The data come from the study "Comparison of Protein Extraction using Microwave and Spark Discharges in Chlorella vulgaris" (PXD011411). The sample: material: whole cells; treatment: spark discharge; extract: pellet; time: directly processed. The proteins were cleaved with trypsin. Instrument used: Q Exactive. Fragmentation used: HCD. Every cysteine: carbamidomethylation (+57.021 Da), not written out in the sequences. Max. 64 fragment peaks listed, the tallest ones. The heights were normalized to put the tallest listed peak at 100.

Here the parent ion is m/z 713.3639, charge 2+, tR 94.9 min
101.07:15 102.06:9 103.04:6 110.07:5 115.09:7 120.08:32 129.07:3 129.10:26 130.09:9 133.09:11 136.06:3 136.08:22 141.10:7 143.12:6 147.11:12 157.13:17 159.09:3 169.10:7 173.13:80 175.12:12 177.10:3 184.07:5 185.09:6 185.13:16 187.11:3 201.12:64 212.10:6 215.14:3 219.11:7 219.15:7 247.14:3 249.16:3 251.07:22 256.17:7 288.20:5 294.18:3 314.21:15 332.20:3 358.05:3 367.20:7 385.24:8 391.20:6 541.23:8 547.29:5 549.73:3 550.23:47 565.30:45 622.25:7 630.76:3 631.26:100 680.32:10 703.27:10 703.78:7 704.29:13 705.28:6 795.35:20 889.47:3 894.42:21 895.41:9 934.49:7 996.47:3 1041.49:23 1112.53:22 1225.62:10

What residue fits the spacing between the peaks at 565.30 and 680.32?
With a residue mass of 115.03, aspartate (D) matches the gap of 115.02.

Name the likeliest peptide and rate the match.
1. TVIAFVDDPTGYK 99%

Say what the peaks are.
- 120.08: imm F
- 129.10: y1-H2O
- 130.09: y1-NH3
- 136.08: imm Y
- 147.11: y1
- 157.13: internal IA-CO
- 173.13: a2
- 185.13: internal IA
- 201.12: b2
- 219.11: internal AF
- 219.15: internal FV-CO
- 247.14: internal FV
- 314.21: b3
- 332.20: internal IAF
- 367.20: y3
- 385.24: b4
- 547.29: y5-H2O
- 565.30: y5
- 680.32: y6
- 795.35: y7
- 894.42: y8
- 1041.49: y9
- 1112.53: y10
- 1225.62: y11

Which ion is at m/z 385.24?
It is b4 at m/z 385.24: the first 4 residues (TVIA), charge 1+.

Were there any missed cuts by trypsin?
Count: 0.

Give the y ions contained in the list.
y1, y3, y5, y6, y7, y8, y9, y10 and y11.